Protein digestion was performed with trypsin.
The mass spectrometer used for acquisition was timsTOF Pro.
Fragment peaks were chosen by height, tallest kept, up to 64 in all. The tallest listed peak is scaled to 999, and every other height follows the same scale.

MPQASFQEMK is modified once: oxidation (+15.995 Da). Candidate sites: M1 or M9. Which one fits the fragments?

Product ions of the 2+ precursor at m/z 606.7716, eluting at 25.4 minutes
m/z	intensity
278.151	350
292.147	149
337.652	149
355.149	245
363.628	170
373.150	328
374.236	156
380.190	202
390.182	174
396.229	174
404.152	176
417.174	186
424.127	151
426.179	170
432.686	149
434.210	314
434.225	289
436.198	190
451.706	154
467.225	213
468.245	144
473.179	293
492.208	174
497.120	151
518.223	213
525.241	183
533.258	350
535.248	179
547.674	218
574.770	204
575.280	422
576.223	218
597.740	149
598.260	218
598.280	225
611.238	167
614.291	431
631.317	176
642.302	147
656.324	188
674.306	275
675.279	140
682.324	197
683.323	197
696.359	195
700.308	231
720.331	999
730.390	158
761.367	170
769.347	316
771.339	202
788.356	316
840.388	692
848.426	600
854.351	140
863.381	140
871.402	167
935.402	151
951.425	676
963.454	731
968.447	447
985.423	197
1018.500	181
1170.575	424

The modification is on M1: M[Oxidation]PQASFQEMK. Ion evidence (y2 at 278.151, y7 at 840.388 and y8 at 968.447) fits M1, not M9.

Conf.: 99%
Peak annotations: 278.15 is y2 | 355.15 is b3-18 | 373.15 is b3 | 380.19 is b4-64 | 426.18 is b4-18 | 467.23 is b5-64 | 492.21 is internal SFQE | 518.22 is y4-17 | 533.26 is y9^2 | 535.25 is y4 | 574.77 is precursor-64^2 | 598.26 is precursor-17^2 | 614.29 is b6-64 | 682.32 is y5 | 769.35 is y6 | 840.39 is y7 | 935.40 is b8 | 951.43 is y8-17 | 968.45 is y8